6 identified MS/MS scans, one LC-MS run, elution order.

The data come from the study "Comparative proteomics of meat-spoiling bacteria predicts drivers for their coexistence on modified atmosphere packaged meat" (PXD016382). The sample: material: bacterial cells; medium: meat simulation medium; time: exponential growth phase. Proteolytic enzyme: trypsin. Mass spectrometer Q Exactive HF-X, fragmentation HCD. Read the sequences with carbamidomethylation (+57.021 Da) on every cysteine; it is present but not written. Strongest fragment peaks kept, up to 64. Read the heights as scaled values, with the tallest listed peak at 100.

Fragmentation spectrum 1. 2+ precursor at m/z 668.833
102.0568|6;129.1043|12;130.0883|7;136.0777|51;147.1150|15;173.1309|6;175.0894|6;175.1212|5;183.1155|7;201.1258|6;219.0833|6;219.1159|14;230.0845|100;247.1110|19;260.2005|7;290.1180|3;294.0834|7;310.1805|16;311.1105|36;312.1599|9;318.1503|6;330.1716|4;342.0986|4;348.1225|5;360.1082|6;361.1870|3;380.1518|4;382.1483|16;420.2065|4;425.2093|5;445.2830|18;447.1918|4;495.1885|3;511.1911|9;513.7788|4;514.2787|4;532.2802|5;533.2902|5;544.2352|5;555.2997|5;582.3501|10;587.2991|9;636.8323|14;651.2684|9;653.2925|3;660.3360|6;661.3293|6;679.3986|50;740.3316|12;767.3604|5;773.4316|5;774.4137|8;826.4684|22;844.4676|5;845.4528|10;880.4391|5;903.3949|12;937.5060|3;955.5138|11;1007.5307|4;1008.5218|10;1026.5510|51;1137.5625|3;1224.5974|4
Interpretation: YM[Oxidation]AEFPHGQLK, 0.99
Explained intensity: 55%
Assigned peaks: {"1026.55": "y9", "136.08": "imm(Y)", "679.40": "y6", "311.11": "b2", "826.47": "y7", "247.11": "b2-CH4SO", "445.28": "y4", "382.15": "b3", "147.12": "y1", "636.83": "precursor-CH4SO²⁺", "129.10": "y1-H2O", "955.51": "y8", "582.35": "y5", "587.30": "y10²⁺", "511.19": "b4", "130.09": "y1-NH3", "260.20": "y2", "318.15": "b3-CH4SO", "102.06": "imm(E)", "219.08": "internal M[Oxidation]A", "533.29": "internal PHGQL", "555.30": "y10-CH4SO²⁺", "420.21": "internal PHGQ", "514.28": "y9²⁺+i", "513.78": "y9²⁺", "447.19": "b4-CH4SO", "937.51": "y8-H2O"}
Probably co-isolated: LSEYALQQQEK (2+), giving b2 201.13, b3 330.17, y4 532.28, y5 660.34, y6 773.43, y7 844.47, y8 1007.53

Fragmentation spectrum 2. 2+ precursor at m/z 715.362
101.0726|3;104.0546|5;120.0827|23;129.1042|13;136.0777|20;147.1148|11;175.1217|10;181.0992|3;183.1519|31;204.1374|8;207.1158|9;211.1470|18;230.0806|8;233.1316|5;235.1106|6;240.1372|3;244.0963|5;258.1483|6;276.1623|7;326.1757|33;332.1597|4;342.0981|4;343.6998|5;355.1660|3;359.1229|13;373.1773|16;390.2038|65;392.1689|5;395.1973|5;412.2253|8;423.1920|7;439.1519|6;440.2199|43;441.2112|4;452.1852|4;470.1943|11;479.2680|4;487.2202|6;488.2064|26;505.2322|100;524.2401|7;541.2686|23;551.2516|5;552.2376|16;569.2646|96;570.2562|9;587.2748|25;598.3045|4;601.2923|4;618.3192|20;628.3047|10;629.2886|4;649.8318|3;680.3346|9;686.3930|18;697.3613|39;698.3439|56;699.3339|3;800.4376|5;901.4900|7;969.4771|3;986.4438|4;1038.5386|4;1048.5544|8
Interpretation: MPYAVEM[Oxidation]IFQGK, 0.90
Explained intensity: 10%
Assigned peaks: {"120.08": "imm(F)", "136.08": "imm(Y)", "129.10": "y1-H2O", "147.11": "y1", "204.14": "y2", "104.05": "imm(M)", "392.17": "b3", "479.27": "y4", "1038.54": "y9", "101.07": "imm(Q)", "649.83": "y11²⁺"}

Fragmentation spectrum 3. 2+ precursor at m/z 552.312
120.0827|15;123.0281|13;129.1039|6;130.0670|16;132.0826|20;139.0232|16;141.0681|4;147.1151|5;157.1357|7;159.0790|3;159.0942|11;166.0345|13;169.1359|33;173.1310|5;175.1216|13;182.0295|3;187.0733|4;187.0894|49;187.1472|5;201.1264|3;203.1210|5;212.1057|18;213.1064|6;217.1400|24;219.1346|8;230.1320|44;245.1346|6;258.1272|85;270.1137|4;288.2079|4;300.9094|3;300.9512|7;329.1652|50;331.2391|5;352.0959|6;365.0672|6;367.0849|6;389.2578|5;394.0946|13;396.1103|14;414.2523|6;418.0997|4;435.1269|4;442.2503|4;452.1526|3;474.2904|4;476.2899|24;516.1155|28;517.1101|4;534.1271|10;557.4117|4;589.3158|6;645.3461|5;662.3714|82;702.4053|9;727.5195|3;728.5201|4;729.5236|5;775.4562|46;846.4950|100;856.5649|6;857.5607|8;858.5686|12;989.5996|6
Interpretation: AWAIWSTLR, 0.99
Explained intensity: 50%
Assigned peaks: {"846.50": "y7", "258.13": "b2", "662.37": "y5", "329.17": "b3", "775.46": "y6", "230.13": "a2", "476.29": "y4", "175.12": "y1", "159.09": "imm(W)", "414.25": "a4", "389.26": "y3", "645.35": "y5-NH3", "288.21": "y2", "442.25": "b4"}
Probably co-isolated: LMEAVLILAK (2+), giving y1 147.12, b2 245.13, y3 331.24, y5 557.41, y7 727.52, y8 856.56

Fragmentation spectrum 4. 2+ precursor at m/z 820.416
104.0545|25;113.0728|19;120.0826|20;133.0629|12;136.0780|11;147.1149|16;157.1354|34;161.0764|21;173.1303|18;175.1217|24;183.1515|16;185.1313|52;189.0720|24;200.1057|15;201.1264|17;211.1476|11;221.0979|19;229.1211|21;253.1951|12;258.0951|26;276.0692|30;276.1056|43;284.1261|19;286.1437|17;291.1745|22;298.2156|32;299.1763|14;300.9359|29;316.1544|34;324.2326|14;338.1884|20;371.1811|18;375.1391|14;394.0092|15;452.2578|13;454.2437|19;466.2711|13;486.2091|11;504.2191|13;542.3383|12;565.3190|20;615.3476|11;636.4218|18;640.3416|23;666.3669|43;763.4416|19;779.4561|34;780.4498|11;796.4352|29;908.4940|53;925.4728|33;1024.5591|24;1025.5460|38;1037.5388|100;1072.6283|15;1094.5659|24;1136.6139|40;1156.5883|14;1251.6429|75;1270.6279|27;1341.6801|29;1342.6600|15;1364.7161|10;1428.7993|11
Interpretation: GMSLDVEELTNLYR, 0.99
Explained intensity: 46%
Assigned peaks: {"1037.54": "y8", "1251.64": "y10", "908.49": "y7", "276.11": "b3", "666.37": "y5", "1136.61": "y9", "779.46": "y6", "316.15": "internal SLD", "258.10": "b3-H2O", "104.05": "imm(M)", "175.12": "y1", "189.07": "b2", "229.12": "internal LD", "161.08": "a2", "565.32": "y4", "338.19": "y2", "173.13": "internal SL-CO", "371.18": "b4-H2O", "201.13": "internal SL", "504.22": "b5", "486.21": "b5-H2O", "136.08": "imm(Y)", "1364.72": "y11"}
Probably co-isolated: ALIANMVEGVSTGFTK (2+), giving y1 147.11, b2 185.13, b3 298.22, y4 452.26, y6 640.34, y8 796.44, y9 925.47

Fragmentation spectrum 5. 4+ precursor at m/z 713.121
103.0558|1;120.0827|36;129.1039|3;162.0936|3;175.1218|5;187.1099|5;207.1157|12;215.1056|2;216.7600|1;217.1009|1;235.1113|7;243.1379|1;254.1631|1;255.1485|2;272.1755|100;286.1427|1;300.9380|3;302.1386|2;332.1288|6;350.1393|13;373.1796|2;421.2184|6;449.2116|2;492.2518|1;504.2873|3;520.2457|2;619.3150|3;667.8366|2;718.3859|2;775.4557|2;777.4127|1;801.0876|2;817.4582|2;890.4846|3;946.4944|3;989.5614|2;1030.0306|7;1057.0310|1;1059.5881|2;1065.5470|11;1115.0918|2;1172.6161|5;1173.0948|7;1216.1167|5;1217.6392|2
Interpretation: FSDVAGADEEKQELIEVVDFLKDPR, 0.90
Explained intensity: 75%
Assigned peaks: {"272.18": "y2", "120.08": "imm(F)", "350.14": "b3", "207.12": "a2", "235.11": "b2", "332.13": "b3-H2O", "175.12": "y1", "187.11": "internal DV-CO", "504.29": "internal DFLK", "890.48": "y7", "449.21": "b4", "302.14": "internal SDV", "215.11": "internal DV", "373.18": "internal SDVA", "989.56": "y8", "520.25": "b5", "775.46": "y6", "255.15": "y2-NH3", "801.09": "y21³⁺", "217.10": "b2-H2O", "243.14": "internal EL", "492.25": "a5", "777.41": "y20³⁺", "254.16": "y2-H2O", "286.14": "internal DVA"}

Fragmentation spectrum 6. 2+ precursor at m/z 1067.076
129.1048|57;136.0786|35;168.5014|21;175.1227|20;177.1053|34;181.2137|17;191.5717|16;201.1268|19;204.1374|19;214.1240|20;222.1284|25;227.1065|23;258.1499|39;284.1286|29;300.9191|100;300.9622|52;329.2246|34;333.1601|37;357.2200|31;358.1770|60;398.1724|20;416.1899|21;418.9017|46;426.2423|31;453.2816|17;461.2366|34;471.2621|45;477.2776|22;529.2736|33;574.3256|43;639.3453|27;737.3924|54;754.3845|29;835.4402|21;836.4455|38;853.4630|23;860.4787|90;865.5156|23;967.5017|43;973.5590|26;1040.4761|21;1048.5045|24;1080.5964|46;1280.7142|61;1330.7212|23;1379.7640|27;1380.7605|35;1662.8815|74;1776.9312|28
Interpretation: ISGVNPADVSILMVYLEQGK, 0.90
Explained intensity: 57%
Assigned peaks: {"1662.88": "y15", "1280.71": "y11", "358.18": "internal SGVN", "129.10": "y1-H2O", "737.39": "y6", "1080.60": "y9", "471.26": "b5", "574.33": "y5", "967.50": "y8", "258.15": "b3", "836.45": "y7", "136.08": "imm(Y)", "1380.76": "y12+i", "461.24": "y4", "329.22": "a4", "357.22": "b4", "284.13": "internal PAD", "754.38": "b8", "1776.93": "y16", "639.35": "b7", "1379.76": "y12", "853.46": "b9", "835.44": "b9-H2O", "398.17": "internal NPAD", "201.13": "b2", "204.14": "y2"}